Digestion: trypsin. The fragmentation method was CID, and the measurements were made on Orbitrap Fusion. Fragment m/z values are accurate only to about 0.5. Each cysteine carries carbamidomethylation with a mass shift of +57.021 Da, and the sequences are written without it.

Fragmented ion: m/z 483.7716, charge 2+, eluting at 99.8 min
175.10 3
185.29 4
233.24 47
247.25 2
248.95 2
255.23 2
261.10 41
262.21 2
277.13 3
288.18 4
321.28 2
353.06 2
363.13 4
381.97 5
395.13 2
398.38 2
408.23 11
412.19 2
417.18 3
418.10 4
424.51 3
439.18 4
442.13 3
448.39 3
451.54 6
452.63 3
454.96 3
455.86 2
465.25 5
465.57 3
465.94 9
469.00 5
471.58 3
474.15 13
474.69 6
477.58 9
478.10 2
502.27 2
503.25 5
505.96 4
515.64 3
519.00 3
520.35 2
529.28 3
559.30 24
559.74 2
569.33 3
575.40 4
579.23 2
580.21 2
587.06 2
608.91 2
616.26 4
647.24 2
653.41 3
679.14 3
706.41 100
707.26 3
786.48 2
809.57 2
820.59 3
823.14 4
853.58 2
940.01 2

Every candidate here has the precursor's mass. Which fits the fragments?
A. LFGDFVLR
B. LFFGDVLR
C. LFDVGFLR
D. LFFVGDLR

(B)

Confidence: 0.99
Assigned peaks:
mz,ion
706.41,y6
233.24,a2
261.10,b2
559.30,y5
408.23,b3
465.25,b4
288.18,y2
175.10,y1
707.26,y6 iso1
502.27,y4
580.21,b5